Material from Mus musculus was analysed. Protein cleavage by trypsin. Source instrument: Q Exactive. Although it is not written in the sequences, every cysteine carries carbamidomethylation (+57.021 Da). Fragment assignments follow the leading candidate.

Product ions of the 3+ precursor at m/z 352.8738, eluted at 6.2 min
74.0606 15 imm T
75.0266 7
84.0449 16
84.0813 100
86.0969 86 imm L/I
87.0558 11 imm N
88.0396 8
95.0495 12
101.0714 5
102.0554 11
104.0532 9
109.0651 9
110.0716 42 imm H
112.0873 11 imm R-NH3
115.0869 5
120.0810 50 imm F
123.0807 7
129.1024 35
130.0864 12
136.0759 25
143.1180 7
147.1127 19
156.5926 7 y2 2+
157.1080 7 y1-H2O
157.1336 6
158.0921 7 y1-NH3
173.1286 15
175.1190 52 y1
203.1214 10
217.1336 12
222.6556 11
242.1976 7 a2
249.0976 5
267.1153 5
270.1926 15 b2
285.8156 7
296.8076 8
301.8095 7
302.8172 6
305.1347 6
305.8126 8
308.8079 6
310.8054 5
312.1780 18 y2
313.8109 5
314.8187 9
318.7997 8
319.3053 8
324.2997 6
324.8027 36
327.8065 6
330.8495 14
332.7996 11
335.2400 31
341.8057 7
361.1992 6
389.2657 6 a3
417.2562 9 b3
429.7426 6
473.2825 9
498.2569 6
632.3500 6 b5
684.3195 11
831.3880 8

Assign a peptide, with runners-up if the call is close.
RIFTNLHR
Probability: 98%

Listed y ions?
y1 and y2.